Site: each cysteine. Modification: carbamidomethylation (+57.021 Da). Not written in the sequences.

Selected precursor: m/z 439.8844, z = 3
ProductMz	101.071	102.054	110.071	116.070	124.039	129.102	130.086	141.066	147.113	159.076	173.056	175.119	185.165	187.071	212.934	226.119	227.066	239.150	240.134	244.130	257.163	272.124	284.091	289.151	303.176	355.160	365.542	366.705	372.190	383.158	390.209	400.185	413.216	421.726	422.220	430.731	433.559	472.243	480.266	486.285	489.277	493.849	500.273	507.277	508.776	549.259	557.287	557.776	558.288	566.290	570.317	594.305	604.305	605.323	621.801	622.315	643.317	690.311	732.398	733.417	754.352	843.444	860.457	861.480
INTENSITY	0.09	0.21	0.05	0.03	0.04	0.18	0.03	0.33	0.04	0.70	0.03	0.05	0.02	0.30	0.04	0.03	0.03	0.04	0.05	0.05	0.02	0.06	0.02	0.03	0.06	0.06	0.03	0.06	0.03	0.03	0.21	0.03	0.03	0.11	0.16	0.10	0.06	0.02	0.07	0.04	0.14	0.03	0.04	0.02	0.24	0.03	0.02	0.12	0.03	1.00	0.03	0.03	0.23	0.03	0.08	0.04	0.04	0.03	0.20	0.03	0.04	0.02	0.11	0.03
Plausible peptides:
1. GEN(+0.98)GVQKDVSQR 99%
PTMs: deamidation on N3; Calculated monoisotopic mass: 1316.6321 Da; Explained intensity: 73%; Bond coverage: 10 of 11; Measured neutral mass: 1316.631 Da
Peak annotations:
175.119 → y1
303.176 → y2
390.209 → y3
489.277 → y4
604.305 → y5
732.398 → y6
366.705 → y6++
860.457 → y7
430.731 → y7++
480.266 → y8++
508.776 → y9++
566.290 → y10++
187.071 → b2
421.726 → y7-H2O++
422.220 → y7-NH3++
557.287 → y10-H2O++
557.776 → y10-NH3++
621.801 → y11-H2O++
284.091 → b3-H2O
159.076 → a2
173.056 → int N(+0.98)G
244.130 → int KD
257.163 → int QK
272.124 → int N(+0.98)GV
372.190 → int QKD
101.071 → Imm-Q
102.054 → Imm-E

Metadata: Sample organism: Homo sapiens. Fragmentation used: HCD.